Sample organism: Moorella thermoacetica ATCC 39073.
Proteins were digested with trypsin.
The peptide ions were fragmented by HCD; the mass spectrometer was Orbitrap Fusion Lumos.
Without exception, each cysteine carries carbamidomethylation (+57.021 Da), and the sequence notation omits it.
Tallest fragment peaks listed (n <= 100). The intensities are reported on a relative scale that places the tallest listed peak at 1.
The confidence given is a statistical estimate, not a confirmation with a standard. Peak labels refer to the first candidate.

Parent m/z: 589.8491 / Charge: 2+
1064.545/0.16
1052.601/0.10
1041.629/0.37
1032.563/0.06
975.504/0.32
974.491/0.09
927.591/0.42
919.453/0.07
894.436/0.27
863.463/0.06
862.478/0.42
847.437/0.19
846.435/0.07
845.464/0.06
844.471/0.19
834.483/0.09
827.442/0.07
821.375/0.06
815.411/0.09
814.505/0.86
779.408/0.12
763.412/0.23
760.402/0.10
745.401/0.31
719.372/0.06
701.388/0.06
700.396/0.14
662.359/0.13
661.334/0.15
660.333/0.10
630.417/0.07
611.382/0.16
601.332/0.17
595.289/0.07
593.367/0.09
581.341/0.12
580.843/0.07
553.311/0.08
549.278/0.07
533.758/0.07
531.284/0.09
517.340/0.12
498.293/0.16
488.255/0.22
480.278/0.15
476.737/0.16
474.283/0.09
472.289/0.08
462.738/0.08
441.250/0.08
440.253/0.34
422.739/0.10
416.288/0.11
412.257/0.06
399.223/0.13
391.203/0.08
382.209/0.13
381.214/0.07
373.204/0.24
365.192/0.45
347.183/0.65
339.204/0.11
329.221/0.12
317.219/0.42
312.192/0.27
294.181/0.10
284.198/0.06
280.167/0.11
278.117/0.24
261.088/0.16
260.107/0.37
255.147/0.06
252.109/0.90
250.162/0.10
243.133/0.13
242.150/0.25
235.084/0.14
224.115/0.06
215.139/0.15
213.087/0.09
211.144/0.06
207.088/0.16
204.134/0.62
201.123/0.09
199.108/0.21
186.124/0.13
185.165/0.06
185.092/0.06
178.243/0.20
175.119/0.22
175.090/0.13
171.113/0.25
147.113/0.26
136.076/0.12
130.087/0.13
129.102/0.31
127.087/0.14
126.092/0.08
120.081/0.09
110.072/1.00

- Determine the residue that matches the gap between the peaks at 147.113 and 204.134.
  Gap: 57.021 | Match: glycine (G) | Residue mass: 57.021

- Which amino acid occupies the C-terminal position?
  Lysine, written K.

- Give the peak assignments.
  147.113: y1, 204.134: y2, 317.219: y3, 416.288: y4, 517.340: y5, 630.417: y6, 814.505: y8, 927.591: y9, 1041.629: y10, 252.109: b2, 365.192: b3, 549.278: b5, 662.359: b6, 763.412: b7, 382.209: b7++, 862.478: b8, 129.102: y1-H2O, 130.087: y1-NH3, 186.124: y2-H2O, 250.162: y5-H2O++, 235.084: b2-NH3, 347.183: b3-H2O, 745.401: b7-H2O, 373.204: b7-H2O++, 844.471: b8-H2O, 422.739: b8-H2O++, 224.115: a2, 834.483: a8, 580.843: prec-H2O++, 581.341: prec-NH3++, 171.113: internal IG, 185.092: internal PS, 201.123: internal SI, 211.144: internal LP, 215.139: internal IT, 399.223: internal PSIT, 498.293: internal PSITV, 110.072: immonium H

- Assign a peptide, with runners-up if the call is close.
  #1 HNLPSITVIGK - 99%

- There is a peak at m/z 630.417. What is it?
  Peak at m/z 630.417, assigned y6: the last 6 residues (ITVIGK), charge 1+.

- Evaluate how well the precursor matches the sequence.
  With a calculated m/z of 589.8482, the error comes to +1.5 ppm.

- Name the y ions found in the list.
  y1, y2, y3, y4, y5, y6, y8, y9 and y10.

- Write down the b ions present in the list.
  b2, b3, b5, b6, b7 and b8.